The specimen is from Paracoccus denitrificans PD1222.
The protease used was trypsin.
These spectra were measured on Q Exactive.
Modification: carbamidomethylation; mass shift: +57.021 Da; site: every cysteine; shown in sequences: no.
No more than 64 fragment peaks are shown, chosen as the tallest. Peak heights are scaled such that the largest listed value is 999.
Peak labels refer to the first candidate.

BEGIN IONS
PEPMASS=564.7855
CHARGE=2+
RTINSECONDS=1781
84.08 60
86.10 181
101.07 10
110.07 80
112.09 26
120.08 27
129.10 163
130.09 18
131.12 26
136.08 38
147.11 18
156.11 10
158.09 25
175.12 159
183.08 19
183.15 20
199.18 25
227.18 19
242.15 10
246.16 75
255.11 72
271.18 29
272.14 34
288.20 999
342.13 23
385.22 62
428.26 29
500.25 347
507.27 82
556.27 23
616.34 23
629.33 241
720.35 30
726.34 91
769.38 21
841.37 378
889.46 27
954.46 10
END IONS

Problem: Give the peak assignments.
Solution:
175.12	y1
288.20	y2
629.33	y5
507.27	y8 2+
272.14	b2
385.22	b3
500.25	b4
726.34	b6
841.37	b7
954.46	b8
158.09	y1-NH3
271.18	y2-NH3
255.11	b2-NH3
556.27	prec-NH3 2+
342.13	internal DPE
86.10	imm L/I
112.09	imm R-NH3

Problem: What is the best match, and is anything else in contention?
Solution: DRLDPEDIR - 99%